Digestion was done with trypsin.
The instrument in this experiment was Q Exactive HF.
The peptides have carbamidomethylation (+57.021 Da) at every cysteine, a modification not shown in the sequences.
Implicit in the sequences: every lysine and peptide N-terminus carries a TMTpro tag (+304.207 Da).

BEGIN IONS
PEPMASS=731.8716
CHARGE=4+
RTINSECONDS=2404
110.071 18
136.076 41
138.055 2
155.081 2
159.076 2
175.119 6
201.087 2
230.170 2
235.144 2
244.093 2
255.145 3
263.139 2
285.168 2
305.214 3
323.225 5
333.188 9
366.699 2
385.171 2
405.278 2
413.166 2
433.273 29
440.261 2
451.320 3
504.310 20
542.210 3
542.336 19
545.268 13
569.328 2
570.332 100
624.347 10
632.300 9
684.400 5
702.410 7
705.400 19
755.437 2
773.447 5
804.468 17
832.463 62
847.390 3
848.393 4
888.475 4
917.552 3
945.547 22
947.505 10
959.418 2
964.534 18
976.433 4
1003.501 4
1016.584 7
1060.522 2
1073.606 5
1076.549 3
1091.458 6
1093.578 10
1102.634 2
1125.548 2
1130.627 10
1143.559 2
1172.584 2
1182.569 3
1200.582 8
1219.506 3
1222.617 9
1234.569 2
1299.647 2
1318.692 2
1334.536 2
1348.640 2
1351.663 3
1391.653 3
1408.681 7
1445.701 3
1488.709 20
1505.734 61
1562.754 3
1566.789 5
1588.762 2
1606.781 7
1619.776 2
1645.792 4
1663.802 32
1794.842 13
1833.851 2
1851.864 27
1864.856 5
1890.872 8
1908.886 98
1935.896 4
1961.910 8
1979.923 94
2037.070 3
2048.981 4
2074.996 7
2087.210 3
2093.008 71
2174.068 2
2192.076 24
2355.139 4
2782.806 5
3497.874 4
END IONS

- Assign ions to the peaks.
  175.12 is y1, 440.26 is y4, 624.35 is y6, 964.53 is y9, 1093.58 is y10, 1222.62 is y11, 1351.66 is y12, 1408.68 is y13, 1505.73 is y14, 1606.78 is y15, 1663.80 is y16, 1794.84 is y17, 1851.86 is y18, 1908.89 is y19, 1979.92 is y20, 2093.01 is y21, 2192.08 is y22, 2355.14 is y23, 433.27 is b1, 570.33 is b2, 832.46 is b4, 945.55 is b5, 1016.58 is b6, 1073.61 is b7, 1130.63 is b8, 1318.69 is b10, 255.15 is y2-17, 947.51 is y9-17, 1076.55 is y10-17, 1391.65 is y13-17, 1488.71 is y14-17, 1588.76 is y15-18, 1645.79 is y16-18, 1833.85 is y18-18, 1890.87 is y19-18, 1961.91 is y20-18, 2075.00 is y21-18, 2174.07 is y22-18, 405.28 is a1, 542.34 is a2, 705.40 is a3, 804.47 is a4, 917.55 is a5, 1102.63 is a8, 155.08 is int PG, 159.08 is int GT, 235.14 is int YV-28, 263.14 is int YV, 385.17 is int TPGE, 413.17 is int PGEE, 542.21 is int PGEEE, 110.07 is imm H, 136.08 is imm Y, 305.21 is cleaved tag

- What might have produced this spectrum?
  QHYVLAGGMGTPGEEEPSRPSPAPR - 99%

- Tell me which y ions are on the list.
  y1, y4, y6, y9, y10, y11, y12, y13, y14, y15, y16, y17, y18, y19, y20, y21, y22 and y23.

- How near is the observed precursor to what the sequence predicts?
  Expected m/z 731.8716; deviation +0.1 ppm.

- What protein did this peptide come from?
  Huntingtin-interacting protein 1-related protein (Hip1r, Q99PW9), residues 1018 to 1042.